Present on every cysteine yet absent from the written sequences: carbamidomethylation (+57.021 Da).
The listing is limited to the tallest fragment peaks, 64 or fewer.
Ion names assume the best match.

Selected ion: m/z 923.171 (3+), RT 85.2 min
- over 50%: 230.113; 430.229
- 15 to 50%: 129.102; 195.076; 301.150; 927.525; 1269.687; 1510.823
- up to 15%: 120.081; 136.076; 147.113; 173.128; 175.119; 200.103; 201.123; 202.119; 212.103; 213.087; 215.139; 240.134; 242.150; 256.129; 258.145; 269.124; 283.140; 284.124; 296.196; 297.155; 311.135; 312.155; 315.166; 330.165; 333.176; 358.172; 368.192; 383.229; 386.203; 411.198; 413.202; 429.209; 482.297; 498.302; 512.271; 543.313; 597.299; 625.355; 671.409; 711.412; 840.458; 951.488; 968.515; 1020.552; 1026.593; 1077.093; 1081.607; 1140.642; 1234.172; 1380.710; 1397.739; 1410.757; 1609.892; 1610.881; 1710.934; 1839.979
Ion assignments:
  147.113 y1 +K
  333.176 y3 +GE
  430.229 y4 +P
  543.313 y5 +I
  671.409 y6 +K
  927.525 y9 +GAQ
  1026.593 y10 +V
  1140.642 y11 +N
  1269.687 y12 +E
  1397.739 y13 +Q
  1510.823 y14 +I
  1609.892 y15 +V
  1710.934 y16 +T
  1839.979 y17 +E
  1020.552 y19²⁺ +TV
  1077.093 y20²⁺ +I
  1234.172 y24²⁺
  230.113 b2 +TQ
  301.150 b3 +A
  358.172 b4 +G
  429.209 b5 +A
  129.102 y1-H2O
  258.145 y2-H2O
  315.166 y3-H2O
  413.202 y4-NH3
  1380.710 y13-NH3
  212.103 b2-H2O
  213.087 b2-NH3
  283.140 b3-H2O
  284.124 b3-NH3
  411.198 b5-H2O
  597.299 b7-H2O
  202.119 a2
  173.128 internal TV-CO
  200.103 internal QA
  201.123 internal TV
  215.139 internal IT
  242.150 internal IQ
  312.155 internal TVE-H2O
  330.165 internal TVE
ID: TQAGASVITVETVIQENVGAQKIPGEK
Certainty: firm
Mods: none; Elemental formula: C119H203N33O42; Calculated monoisotopic mass: 2766.4763 Da; Protein match: Band 4.1-like protein 2 (EPB41L2, O43491); Location: 801-827; Precursor neutral mass: 2766.491 Da; Residues the ladder does not order: T1-Q2, S6-V7, T9-V10, G19-Q21, G25-E26

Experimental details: The biological material was derived from Homo sapiens. Recorded for this sample: clinical group: histologically normal; time: fetal; material: liver; extract: basic reversed-phase peptide fractionation; method: basic reversed-phase fractionation, LTQ Orbitrap Elite; fraction: 16. Fragmentation | HCD.